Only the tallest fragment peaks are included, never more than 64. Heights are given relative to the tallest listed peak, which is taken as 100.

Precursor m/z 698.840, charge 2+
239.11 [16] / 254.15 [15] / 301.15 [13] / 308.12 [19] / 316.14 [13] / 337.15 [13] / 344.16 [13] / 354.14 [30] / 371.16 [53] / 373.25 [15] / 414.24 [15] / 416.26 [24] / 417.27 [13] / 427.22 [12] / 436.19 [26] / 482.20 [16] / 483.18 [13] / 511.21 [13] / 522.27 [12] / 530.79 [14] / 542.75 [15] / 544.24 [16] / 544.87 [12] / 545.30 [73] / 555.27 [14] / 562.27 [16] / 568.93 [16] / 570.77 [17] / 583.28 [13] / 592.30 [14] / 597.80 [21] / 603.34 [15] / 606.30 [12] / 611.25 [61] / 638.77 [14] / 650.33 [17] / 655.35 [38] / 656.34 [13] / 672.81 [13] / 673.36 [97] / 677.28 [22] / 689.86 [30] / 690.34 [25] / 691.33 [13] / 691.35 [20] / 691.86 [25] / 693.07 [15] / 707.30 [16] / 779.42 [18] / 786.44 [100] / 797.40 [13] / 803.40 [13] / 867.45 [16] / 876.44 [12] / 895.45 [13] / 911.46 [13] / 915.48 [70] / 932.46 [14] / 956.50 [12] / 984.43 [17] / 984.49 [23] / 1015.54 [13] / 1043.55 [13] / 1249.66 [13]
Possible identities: {"(pyro)-QQNQELQEQLR": "99%"}
Modified residues: cyclisation to pyroglutamate on the N-terminus
Formula: C57H93N19O22
Calculated monoisotopic mass: 1395.6743 Da
Explained intensity: 47%
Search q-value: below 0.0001
Residues whose order the peaks leave open: Q1-N3, Q9-R11
Marked peaks: y3 at 416.26, y4 at 545.30, y5 at 673.36, y6 at 786.44, y7 at 915.48, y8 at 1043.55, y8++ at 522.27, b3 at 354.14, b4 at 482.20, b5 at 611.25, y5-H2O at 655.35, y5-NH3 at 656.34, y9-NH3++ at 570.77, b6-NH3 at 707.30, parent-NH3++ at 690.34, internal-QNQ at 371.16

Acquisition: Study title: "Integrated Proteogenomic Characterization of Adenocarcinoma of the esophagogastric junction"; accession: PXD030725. Species: Homo sapiens. Digestion protease: trypsin. The instrument was autoflex.